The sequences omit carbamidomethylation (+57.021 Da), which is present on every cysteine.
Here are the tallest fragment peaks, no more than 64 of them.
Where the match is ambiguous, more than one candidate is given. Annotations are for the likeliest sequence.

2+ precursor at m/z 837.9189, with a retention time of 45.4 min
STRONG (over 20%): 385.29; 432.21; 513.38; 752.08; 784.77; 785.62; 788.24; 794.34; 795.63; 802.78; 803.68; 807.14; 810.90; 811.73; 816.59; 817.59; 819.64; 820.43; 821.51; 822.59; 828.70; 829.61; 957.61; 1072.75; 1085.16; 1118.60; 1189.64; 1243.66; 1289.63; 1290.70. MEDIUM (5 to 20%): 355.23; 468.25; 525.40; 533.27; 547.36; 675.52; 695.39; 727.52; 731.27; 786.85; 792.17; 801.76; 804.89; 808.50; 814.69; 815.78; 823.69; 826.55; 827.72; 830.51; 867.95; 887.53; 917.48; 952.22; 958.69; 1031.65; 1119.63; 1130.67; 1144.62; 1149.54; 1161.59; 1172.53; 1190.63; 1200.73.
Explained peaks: 432.21 (y4), 547.36 (y5), 675.52 (y6), 917.48 (y8), 1031.65 (y9), 1118.60 (y10), 1189.64 (y11), 695.39 (y13(2+)), 752.08 (y14(2+)), 887.53 (b8), 1243.66 (b11), 355.23 (b3-H2O), 468.25 (b4-H2O), 828.70 (precursor-H2O(2+)), 1119.63 (y10 13C), 1190.63 (y11 13C)
Rank 1: [Carbamyl]-ELSLASNELKDEGAR
Match confidence: favoured, 80%
Measured neutral mass: 1673.823 Da

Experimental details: This one is from Mus musculus. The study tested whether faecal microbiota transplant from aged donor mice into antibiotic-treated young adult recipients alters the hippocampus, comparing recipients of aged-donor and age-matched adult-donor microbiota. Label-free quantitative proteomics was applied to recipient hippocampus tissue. The sample was digested using trypsin. Spectra were acquired by CID fragmentation; the instrument was Orbitrap Fusion ETD. Fragment tolerance: 0.5 m/z.